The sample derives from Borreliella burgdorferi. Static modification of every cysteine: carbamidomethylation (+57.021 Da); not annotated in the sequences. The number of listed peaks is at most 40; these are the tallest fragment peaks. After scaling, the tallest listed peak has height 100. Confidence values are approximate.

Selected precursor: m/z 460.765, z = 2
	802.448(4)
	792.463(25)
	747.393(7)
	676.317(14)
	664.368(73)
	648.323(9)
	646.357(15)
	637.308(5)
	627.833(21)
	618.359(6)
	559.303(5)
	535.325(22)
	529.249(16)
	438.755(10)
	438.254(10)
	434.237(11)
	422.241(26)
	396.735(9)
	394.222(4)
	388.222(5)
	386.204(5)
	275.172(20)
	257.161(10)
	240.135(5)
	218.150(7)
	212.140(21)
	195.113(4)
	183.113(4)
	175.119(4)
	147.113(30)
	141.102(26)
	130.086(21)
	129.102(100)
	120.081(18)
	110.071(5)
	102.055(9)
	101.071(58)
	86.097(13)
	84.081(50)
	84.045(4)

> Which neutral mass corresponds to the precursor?
919.515 Da [(m/z − 1.00728) × 2].

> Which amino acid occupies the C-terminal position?
K, lysine.

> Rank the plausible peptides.
- GAKEM[+15.9949]KLK [almost certain, 99%]

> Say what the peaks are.
| m/z | ion |
|---|---|
| 84.045 | immonium E-H2O |
| 84.081 | immonium K-NH3 |
| 86.097 | immonium L/I |
| 101.071 | a2 |
| 102.055 | immonium E |
| 129.102 | y1-H2O |
| 130.086 | y1-NH3 |
| 147.113 | y1 |
| 240.135 | b3-NH3 |
| 257.161 | b3 |
| 386.204 | b4 |
| 388.222 | y6-NH3++ |
| 396.735 | y6++ |
| 535.325 | y4 |
| 646.357 | y5-H2O |
| 664.368 | y5 |
| 792.463 | y6 |

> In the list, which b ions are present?
b3 and b4.